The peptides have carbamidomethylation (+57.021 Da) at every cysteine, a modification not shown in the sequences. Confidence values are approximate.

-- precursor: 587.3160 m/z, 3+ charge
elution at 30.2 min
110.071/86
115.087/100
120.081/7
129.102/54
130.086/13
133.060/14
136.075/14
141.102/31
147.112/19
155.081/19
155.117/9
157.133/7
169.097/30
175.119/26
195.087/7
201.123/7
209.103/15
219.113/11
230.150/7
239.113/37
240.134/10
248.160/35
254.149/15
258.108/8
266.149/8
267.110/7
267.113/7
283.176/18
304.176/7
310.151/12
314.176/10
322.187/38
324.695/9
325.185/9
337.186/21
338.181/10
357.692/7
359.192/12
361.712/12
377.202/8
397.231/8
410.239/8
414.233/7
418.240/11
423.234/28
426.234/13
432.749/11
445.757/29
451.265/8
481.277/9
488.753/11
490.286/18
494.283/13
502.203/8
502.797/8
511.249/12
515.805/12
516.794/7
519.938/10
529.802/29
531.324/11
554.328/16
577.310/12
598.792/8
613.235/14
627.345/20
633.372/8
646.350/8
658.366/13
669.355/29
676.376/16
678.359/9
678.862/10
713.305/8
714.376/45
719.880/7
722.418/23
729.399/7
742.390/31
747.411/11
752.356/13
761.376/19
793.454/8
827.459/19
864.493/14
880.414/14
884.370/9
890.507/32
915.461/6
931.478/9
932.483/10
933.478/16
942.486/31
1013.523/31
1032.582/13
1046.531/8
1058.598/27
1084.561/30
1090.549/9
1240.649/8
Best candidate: IAHTPGVAADLSHIETK (99%)
Mods: none
Share of listed intensity explained: 44%
Cleavages seen: 14 of 16
Protein match: Malate dehydrogenase, mitochondrial (MDH2, P40926)
Position in protein: 58-74
Organism: Homo sapiens
Precursor neutral mass: 1758.926 Da
Order not shown by the fragments: I1-H3
Peak annotations: imm(H) at 110.071; y1-H2O at 129.102; y1-NH3 at 130.086; y1 at 147.112; a2 at 157.133; y2-H2O at 230.150; y2 at 248.160; int. PGV at 254.149; int. AAD at 258.108; b3-H2O at 304.176; int. AHT at 310.151; y5++ at 314.176; b3 at 322.187; int. PGVA at 325.185; int. LSH at 338.181; y6++ at 357.692; y3-H2O at 359.192; y3 at 377.202; y7++ at 414.233; b4 at 423.234; int. LSHI at 451.265; y4 at 490.286; int. PGVAAD at 511.249; b6 at 577.310; y5 at 627.345; b7-H2O at 658.366; y13++ at 669.355; b7 at 676.376; y6 at 714.376; y14++ at 719.880; b8-H2O at 729.399; b8 at 747.411; y7 at 827.459; b10-H2O at 915.461; b10 at 933.478; y8 at 942.486; y9 at 1013.523; y10 at 1084.561; y12 at 1240.649

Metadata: The sample is from Homo sapiens. Sample details: material: right atrium biopsy; clinical group: mitral valve regurgitation; fraction: 3. The sample was digested using trypsin. Spectra were recorded on Q Exactive using HCD fragmentation.